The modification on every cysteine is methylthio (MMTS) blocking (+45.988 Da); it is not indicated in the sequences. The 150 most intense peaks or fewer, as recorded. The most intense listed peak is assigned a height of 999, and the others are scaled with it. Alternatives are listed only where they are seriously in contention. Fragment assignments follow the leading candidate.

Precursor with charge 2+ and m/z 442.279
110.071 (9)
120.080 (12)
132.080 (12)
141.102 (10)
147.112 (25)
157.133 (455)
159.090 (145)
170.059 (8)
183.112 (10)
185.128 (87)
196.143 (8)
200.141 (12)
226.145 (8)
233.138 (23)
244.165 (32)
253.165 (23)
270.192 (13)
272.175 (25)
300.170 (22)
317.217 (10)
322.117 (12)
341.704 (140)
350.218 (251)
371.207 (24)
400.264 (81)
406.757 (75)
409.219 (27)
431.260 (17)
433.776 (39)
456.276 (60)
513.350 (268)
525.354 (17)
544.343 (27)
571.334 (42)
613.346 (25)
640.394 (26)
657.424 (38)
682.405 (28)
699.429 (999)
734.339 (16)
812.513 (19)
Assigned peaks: {"147.112": "y1 +K", "244.165": "y2 +P", "400.264": "y3 +R", "513.350": "y4 +L", "699.429": "y5 +W", "350.218": "y5²⁺", "812.513": "y6 +I", "406.757": "y6²⁺", "185.128": "b2 +AI", "371.207": "b3 +W", "640.394": "b5 +LR", "682.405": "y5-NH3", "341.704": "y5-NH3²⁺", "157.133": "a2", "270.192": "internal LR", "272.175": "internal IW-CO", "300.170": "internal IW", "159.090": "imm W"}
Ranked matches: {"AIWLRPK": "very strong"}
Modified residues: none
Theoretical neutral mass: 882.5440 Da
Explained intensity: 85%
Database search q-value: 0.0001
Neutral mass: 882.543 Da

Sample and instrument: The sample was obtained from Paramecium triaurelia. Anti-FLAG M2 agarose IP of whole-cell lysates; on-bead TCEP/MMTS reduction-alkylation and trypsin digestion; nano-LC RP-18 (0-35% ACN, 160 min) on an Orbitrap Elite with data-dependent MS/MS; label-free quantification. Recorded for this sample: strain: 51; material: whole cells; time: about 1.5 h before onset of autogamy; extract: anti-FLAG immunoprecipitation. Digestion was done with trypsin. Spectra from LTQ Orbitrap Elite.